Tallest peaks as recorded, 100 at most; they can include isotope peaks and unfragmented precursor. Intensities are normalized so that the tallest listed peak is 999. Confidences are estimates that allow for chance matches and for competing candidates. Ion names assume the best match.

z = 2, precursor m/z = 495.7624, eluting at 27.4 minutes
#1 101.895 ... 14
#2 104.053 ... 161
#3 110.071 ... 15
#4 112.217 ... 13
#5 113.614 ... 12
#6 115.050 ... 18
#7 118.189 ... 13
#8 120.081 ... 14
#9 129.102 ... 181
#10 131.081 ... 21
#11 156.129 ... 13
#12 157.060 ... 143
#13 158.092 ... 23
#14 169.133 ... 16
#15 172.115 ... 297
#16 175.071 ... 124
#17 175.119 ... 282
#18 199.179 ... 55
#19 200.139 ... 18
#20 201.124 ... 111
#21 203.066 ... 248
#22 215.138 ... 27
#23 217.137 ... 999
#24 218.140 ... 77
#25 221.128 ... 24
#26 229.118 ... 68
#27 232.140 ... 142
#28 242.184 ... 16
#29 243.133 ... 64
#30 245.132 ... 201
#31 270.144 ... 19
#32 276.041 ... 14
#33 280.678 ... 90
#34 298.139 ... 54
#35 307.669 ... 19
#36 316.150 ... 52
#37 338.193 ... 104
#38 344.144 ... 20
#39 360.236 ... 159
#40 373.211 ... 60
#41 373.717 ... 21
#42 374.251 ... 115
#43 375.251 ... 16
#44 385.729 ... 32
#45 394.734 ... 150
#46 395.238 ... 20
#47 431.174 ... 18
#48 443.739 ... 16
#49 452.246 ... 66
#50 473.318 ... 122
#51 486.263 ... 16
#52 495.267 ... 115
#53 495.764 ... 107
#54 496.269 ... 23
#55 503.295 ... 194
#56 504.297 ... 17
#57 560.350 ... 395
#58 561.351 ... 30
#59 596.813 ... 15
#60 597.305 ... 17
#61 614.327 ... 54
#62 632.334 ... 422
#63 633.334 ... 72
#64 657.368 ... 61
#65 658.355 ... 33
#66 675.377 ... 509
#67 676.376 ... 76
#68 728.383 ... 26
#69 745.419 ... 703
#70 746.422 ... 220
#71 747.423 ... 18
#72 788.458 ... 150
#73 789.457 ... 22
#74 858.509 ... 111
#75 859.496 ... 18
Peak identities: 175.119 [y1 +R]; 232.140 [y2 +G]; 360.236 [y3 +K]; 473.318 [y4 +L]; 560.350 [y5 +S]; 280.678 [y5^2]; 675.377 [y6 +D]; 338.193 [y6^2]; 788.458 [y7 +L]; 394.734 [y7^2]; 452.246 [y8^2 +D]; 203.066 [b2 +SD]; 316.150 [b3 +L]; 431.174 [b4 +D]; 158.092 [y1-17]; 657.368 [y6-18]; 658.355 [y6-17]; 385.729 [y7-18^2]; 443.739 [y8-17^2]; 298.139 [b3-18]; 175.071 [a2]; 495.764 [parent^2]; 344.144 [int(DLD)]; 395.238 [y7^2+i]; 496.269 [parent^2+i]; 561.351 [y5+i]; 676.376 [y6+i]; 789.457 [y7+i]
Peptide: SDLDSLKGR (99%)
Modifications: none | Formula: C40H71N13O16 | Precursor error: -4.0 ppm | Explained intensity: 39% | Species: Homo sapiens | Order not fixed by the main ion series: none

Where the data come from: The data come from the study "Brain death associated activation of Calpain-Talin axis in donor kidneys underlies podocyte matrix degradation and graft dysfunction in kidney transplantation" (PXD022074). Organism of origin: Homo sapiens. Conditions of this sample: run type: fraction series; material: kidney cortex biopsy, pooled; fraction: gel slice 12. Enzyme used for proteolysis: trypsin. The mass spectrometer used for acquisition was Q Exactive HF.